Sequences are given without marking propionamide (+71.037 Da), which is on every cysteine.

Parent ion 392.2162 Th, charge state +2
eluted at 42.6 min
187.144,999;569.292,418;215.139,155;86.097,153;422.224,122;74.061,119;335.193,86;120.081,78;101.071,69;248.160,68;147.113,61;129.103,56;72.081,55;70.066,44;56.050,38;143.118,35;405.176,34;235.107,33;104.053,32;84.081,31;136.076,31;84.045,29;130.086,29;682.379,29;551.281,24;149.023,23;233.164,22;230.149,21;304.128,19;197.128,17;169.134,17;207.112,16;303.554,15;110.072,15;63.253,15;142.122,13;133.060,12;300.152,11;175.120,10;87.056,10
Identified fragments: 147.113 is y1; 248.160 is y2; 335.193 is y3; 569.292 is y5; 682.379 is y6; 215.139 is b2; 129.103 is y1-18; 130.086 is y1-17; 230.149 is y2-18; 551.281 is y5-18; 197.128 is b2-18; 74.061 is a1; 187.144 is a2; 207.112 is int(SF-28); 235.107 is int(SF); 84.081 is immonium K-17; 86.097 is immonium L/I; 120.081 is immonium F
Putative peptide: TLSFSTK
Confidence: 0.95
Other candidates: none close
Molecular formula: C35H58N8O12 | Precursor error: +0.5 ppm | Cleavages seen: 5 of 6 | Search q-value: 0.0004 | Protein's organism: Bos taurus | Neutral mass: 782.418 Da

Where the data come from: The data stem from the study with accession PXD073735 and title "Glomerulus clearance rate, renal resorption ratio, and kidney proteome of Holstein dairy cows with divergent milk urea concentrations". The analysed material came from Bos taurus. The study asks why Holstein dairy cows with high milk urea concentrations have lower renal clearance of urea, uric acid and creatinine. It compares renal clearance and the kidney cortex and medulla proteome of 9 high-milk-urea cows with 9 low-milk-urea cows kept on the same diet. The proteins were cleaved with trypsin. The instrument used was Q Exactive HF.